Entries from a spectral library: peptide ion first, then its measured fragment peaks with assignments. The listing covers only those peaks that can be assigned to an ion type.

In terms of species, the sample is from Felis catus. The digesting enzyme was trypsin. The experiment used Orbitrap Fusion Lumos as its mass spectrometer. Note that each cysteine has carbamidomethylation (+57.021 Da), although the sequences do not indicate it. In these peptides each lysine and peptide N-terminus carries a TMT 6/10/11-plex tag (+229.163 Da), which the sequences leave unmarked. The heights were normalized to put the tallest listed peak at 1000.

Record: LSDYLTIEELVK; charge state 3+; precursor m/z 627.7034
102.055; I=80 "Imm-E"
136.075; I=114 "Imm-Y"
187.143; I=70 "internal LT-CO"
197.128; I=57 "internal LT-H2O"
215.138; I=87 "internal LT"
225.123; I=28 "internal IE-H2O"
230.169; I=246 "whole tag"
241.081; I=37 "internal EE-H2O"
243.133; I=109 "internal IE"
259.092; I=97 "internal EE"
326.170; I=38 "internal TIE-H2O"
343.253; I=44 "b1"
344.180; I=27 "internal TIE"
372.175; I=33 "internal IEE"
376.275; I=1000 "y1"
475.343; I=710 "y2"
545.312; I=310 "b3"
588.426; I=254 "y3"
680.378; I=26 "a4"
690.367; I=218 "b4-H2O"
699.460; I=31 "y4-H2O"
708.375; I=426 "b4"
717.469; I=197 "y4"
793.463; I=47 "a5"
821.457; I=352 "b5"
828.500; I=55 "y5-H2O"
829.480; I=27 "y5-NH3"
846.509; I=184 "y5"
894.505; I=51 "a6"
904.494; I=564 "b6-H2O"
922.504; I=490 "b6"
959.592; I=38 "y6"
1017.577; I=59 "b7-H2O"
1035.588; I=77 "b7"
1164.634; I=55 "b8"
1293.673; I=87 "b9"
Confidence: 0.99

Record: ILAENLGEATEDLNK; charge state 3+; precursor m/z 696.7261
102.054; I=90 "Imm-E"
155.081; I=44 "internal AT-H2O"
159.076; I=22 "internal GE-CO"
173.091; I=52 "internal AT"
187.070; I=118 "internal GE"
201.123; I=37 "internal DL-CO"
203.102; I=26 "internal TE-CO"
213.086; I=26 "internal TE-H2O"
226.081; I=30 "internal EN-H2O"
229.117; I=31 "internal DL"
230.169; I=378 "whole tag"
231.097; I=38 "internal TE"
244.092; I=36 "internal EN"
245.076; I=31 "internal ED"
258.108; I=34 "internal GEA"
300.154; I=21 "internal LGE"
315.259; I=44 "a1"
343.253; I=85 "b1"
346.124; I=49 "internal TED"
376.275; I=388 "y1"
417.158; I=27 "internal ATED"
456.336; I=164 "b2"
473.291; I=67 "y2-NH3"
490.317; I=480 "y2"
527.374; I=252 "b3"
586.376; I=36 "y3-NH3"
603.401; I=231 "y3"
628.421; I=29 "a4"
656.416; I=314 "b4"
701.403; I=49 "y4-NH3"
718.427; I=370 "y4"
742.465; I=69 "a5"
752.448; I=27 "b5-H2O"
770.458; I=1000 "b5"
829.461; I=57 "y5-H2O"
830.441; I=32 "y5-NH3"
847.469; I=195 "y5"
855.547; I=33 "a6"
883.541; I=292 "b6"
931.493; I=57 "y6-NH3"
940.561; I=205 "b7"
948.514; I=209 "y6"
1001.537; I=33 "y7-H2O"
1002.535; I=36 "y7-NH3"
1019.550; I=68 "y7"
1041.611; I=57 "a8"
1069.605; I=198 "b8"
1140.639; I=67 "b9"
1187.614; I=22 "y9-H2O"
1205.620; I=36 "y9"
Confidence: 0.99